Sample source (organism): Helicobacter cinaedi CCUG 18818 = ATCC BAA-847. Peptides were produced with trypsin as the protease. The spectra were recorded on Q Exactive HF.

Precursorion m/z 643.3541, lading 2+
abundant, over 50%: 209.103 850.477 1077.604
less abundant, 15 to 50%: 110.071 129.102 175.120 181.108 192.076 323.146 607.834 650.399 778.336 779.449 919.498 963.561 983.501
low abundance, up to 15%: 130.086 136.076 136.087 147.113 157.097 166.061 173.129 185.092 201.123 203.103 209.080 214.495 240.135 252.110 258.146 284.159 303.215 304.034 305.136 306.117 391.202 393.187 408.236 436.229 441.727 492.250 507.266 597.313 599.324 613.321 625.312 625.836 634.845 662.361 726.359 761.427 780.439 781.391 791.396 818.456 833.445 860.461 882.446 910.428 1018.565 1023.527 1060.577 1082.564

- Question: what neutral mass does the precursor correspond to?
  (m/z − 1.00728) × 2 = 1284.694 Da.

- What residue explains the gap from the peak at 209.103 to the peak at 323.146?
  The spacing of 114.043 matches asparagine (N), whose residue mass is 114.043.

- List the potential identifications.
  AHNLAESFIKR, very high, 99%

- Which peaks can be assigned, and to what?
  1077.604 [y9] | 209.103 [b2] | 850.477 [y7] | 963.561 [y8] | 323.146 [b3] | 110.071 [Imm-H] | 175.120 [y1] | 181.108 [a2] | 779.449 [y6] | 650.399 [y5] | 607.834 [y10^2] | 983.501 [b9] | 1060.577 [y9-NH3] | 436.229 [b4] | 305.136 [b3-H2O] | 408.236 [a4] | 252.110 [HN internal] | 599.324 [y10-NH3^2] | 492.250 [b9^2] | 634.845 [prec-NH3^2] | 507.266 [b5] | 303.215 [y2] | 833.445 [y7-NH3] | 761.427 [y6-H2O] | 306.117 [b3-NH3]

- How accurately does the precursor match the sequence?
  Theoretical m/z = 643.3542, thus error = -0.2 ppm.

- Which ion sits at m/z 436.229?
  mz=436.229; ion=b4; description=the first 4 residues (AHNL), charge 1+